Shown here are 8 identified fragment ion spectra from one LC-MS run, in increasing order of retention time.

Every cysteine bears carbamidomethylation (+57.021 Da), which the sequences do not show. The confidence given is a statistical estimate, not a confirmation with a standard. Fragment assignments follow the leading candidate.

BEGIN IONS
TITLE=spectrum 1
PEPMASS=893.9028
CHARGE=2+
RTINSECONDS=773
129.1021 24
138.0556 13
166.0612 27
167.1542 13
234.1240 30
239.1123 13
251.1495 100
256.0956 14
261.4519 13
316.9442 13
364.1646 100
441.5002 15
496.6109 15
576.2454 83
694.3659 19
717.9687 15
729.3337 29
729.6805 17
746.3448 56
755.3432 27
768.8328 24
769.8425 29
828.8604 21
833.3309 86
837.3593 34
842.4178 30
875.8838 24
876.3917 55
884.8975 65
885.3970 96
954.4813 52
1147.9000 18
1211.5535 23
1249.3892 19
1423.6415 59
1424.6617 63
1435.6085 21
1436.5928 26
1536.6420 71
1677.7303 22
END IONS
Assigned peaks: 129.1021 y1-H2O, 239.1123 int(HT), 251.1495 b2, 364.1646 y3, 576.2454 y5, 694.3659 b6, 768.8328 y13++, 828.8604 y14-NH3++, 833.3309 y7, 837.3593 y14++, 884.8975 precursor-H2O++, 885.3970 precursor-NH3++, 954.4813 b8, 1211.5535 b10, 1423.6415 b12, 1435.6085 y12, 1536.6420 y13
Possible identities:
1. IHTGERPYPCPDCGK (confidence 99%)
Formula: C75H115N23O24S2

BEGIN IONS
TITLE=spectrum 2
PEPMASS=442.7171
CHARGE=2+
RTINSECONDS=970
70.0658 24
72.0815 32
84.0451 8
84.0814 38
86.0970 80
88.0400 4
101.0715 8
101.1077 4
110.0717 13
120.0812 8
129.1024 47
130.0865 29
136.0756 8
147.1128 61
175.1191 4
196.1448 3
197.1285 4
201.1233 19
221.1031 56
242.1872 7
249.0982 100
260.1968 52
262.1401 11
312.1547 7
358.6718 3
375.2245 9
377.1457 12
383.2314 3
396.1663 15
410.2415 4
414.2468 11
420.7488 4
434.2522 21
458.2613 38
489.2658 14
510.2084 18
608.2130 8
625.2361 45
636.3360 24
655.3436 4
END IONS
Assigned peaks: 84.0451 a1, 84.0814 imm. K-NH3, 86.0970 imm. L/I, 88.0400 imm. D, 101.0715 imm. Q, 101.1077 imm. K, 110.0717 imm. H, 120.0812 imm. F, 129.1024 y1-H2O, 130.0865 y1-NH3, 147.1128 y1, 221.1031 a2, 242.1872 y2-H2O, 249.0982 b2, 260.1968 y2, 375.2245 y3, 377.1457 int(FND), 396.1663 b3, 489.2658 y4, 510.2084 b4, 608.2130 b5-NH3, 625.2361 b5, 636.3360 y5
Possible identities:
1. [Gln->pyro-Glu]-QHFNDLK (confidence 99%)
Formula: C40H57N11O12

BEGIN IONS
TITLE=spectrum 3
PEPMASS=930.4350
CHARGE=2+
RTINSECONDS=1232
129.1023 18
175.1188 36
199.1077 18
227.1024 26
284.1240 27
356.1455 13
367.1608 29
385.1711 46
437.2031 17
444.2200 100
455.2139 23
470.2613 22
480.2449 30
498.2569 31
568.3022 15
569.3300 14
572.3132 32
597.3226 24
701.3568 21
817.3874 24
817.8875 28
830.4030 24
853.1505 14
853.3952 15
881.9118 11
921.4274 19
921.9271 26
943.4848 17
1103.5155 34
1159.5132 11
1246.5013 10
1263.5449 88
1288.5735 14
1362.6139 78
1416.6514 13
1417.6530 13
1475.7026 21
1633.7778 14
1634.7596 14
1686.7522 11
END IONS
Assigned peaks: 175.1188 y1, 199.1077 a2, 227.1024 b2, 284.1240 b3, 367.1608 b4-H2O, 385.1711 b4, 444.2200 y4, 470.2613 a5, 480.2449 b5-H2O, 498.2569 b5, 569.3300 a6, 572.3132 y5, 597.3226 b6, 701.3568 y6, 817.3874 y14++, 817.8875 y14++ isotope, 830.4030 y7, 881.9118 y15++, 921.4274 precursor-H2O++, 921.9271 precursor-NH3++, 943.4848 y8, 1103.5155 y9, 1159.5132 b10, 1263.5449 y10, 1362.6139 y11, 1416.6514 b12, 1417.6530 b12 isotope, 1475.7026 y12, 1633.7778 y14
Possible identities:
1. PEGTIVCCLEEKPGDR (confidence 99%)
Formula: C76H126N22O28S2

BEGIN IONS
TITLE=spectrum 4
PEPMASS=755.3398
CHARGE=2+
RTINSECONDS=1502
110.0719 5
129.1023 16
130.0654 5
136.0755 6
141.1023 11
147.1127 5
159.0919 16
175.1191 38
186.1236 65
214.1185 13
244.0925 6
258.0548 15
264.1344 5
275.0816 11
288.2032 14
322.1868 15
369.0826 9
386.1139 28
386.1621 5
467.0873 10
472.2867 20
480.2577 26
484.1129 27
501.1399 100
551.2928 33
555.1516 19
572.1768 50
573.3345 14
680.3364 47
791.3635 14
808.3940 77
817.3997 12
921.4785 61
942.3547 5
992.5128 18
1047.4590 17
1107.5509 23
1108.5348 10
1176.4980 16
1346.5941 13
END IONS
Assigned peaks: 175.1191 y1, 244.0925 int(QD), 258.0548 b2-NH3, 275.0816 b2, 322.1868 y2, 386.1139 b3-NH3, 480.2577 y4, 501.1399 b4-NH3, 551.2928 y5, 572.1768 b5-NH3, 680.3364 y6, 791.3635 y7-NH3, 808.3940 y7, 921.4785 y8, 942.3547 b8-NH3, 992.5128 y9, 1107.5509 y10
Possible identities:
1. CNQDALQEAGTFR (confidence 99%)
Formula: C61H96N20O23S

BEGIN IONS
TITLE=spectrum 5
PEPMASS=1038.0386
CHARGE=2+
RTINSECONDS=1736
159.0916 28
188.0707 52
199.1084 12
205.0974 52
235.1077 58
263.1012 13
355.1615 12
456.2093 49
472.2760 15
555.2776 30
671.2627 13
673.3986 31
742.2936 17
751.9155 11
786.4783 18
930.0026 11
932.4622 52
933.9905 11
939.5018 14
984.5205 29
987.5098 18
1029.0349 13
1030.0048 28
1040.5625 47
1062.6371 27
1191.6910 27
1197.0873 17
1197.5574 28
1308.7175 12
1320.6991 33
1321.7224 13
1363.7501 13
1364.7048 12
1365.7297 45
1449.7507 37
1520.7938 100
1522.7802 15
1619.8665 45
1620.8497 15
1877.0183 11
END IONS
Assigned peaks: 199.1084 b2, 355.1615 int(PEQ), 456.2093 b4, 555.2776 b5, 673.3986 y5, 786.4783 y6, 987.5098 y16++, 1029.0349 precursor-H2O++, 1062.6371 y8, 1191.6910 y9, 1320.6991 y10, 1449.7507 y11, 1520.7938 y12, 1619.8665 y13
Possible identities:
1. TPEQVAEEEYLLQELRK (confidence 99%)
Formula: C91H147N23O32

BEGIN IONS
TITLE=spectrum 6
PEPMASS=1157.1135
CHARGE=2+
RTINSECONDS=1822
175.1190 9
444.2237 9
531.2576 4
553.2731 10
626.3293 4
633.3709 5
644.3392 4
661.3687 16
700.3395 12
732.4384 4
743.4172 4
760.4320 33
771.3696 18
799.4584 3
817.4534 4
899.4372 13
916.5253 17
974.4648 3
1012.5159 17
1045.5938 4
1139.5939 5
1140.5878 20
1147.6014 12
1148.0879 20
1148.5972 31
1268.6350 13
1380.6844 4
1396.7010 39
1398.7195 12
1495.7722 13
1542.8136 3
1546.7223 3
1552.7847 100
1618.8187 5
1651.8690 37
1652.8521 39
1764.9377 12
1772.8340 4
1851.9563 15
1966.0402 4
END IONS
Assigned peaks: 175.1190 y1, 444.2237 b4-NH3, 531.2576 b5-NH3, 553.2731 y4, 633.3709 a6, 644.3392 b6-NH3, 661.3687 b6, 700.3395 y5, 732.4384 a7, 743.4172 b7-NH3, 760.4320 b7, 771.3696 y6, 799.4584 b8-H2O, 817.4534 b8, 899.4372 y7, 916.5253 b9, 1012.5159 y8, 1140.5878 y9, 1147.6014 precursor-H2O++, 1148.0879 precursor-NH3++, 1148.5972 precursor-NH3++ isotope, 1268.6350 y10, 1396.7010 y11, 1495.7722 y12, 1552.7847 y13, 1651.8690 y14, 1764.9377 y15, 1851.9563 y16, 1966.0402 y17
Possible identities:
1. KFANSLVGVQQQLQAFNTYR isolated at M+1 (confidence 90%)
Formula: C104H162N30O30

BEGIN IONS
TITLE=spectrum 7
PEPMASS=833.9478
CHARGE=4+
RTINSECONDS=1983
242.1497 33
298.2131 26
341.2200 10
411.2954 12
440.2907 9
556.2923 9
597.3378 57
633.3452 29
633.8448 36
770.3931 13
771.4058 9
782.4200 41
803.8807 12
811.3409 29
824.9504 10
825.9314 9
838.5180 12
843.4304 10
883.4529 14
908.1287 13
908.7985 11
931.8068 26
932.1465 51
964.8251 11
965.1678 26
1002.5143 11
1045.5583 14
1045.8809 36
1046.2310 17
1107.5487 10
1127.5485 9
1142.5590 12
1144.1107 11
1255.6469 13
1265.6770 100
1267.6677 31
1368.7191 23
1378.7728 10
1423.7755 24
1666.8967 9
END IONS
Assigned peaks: 298.2131 int(LAL), 341.2200 int(VLQ), 440.2907 b4, 556.2923 y14+++, 597.3378 y5, 633.3452 y11++, 633.8448 y11++ isotope, 824.9504 b16-NH3++, 838.5180 y7, 883.4529 y15++, 908.1287 y24+++, 931.8068 y25+++, 932.1465 y25+++ isotope, 964.8251 y26+++, 965.1678 y26+++ isotope, 1045.5583 b10, 1144.1107 y20++, 1265.6770 y11, 1378.7728 y12
Possible identities:
1. VVLQVACGAFHSLALVQCLPSQDLKPVPER isolated at M+1 (confidence 90%)
Formula: C148H243N41O42S2

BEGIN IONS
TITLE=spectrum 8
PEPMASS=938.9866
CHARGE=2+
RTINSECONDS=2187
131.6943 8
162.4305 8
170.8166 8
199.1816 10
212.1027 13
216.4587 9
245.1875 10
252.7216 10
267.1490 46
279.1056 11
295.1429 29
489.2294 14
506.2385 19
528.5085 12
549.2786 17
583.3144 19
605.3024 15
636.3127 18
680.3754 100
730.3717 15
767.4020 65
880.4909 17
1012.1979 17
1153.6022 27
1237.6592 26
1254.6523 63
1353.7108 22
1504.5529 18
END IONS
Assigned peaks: 267.1490 a2, 295.1429 b2, 506.2385 b5-H2O, 549.2786 int(PHSQV), 583.3144 y5, 605.3024 b6-H2O, 680.3754 y6, 767.4020 y7, 880.4909 y8, 1153.6022 y10, 1254.6523 y11, 1353.7108 y12
Possible identities:
1. FFGTAVTCLLSPHSQVL (confidence 99%)
Formula: C86H133N21O24S

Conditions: Sample species: Homo sapiens. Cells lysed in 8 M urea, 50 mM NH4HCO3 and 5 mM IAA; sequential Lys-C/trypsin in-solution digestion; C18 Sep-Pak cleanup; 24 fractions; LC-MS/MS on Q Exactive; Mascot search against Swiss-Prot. Recorded for this sample: run type: fraction series; strain: MHCC97H; material: cells; health: hepatocellular carcinoma; method: Q Exactive, data-dependent LC-MS/MS; fraction: fraction 22. The method of fragmentation was HCD.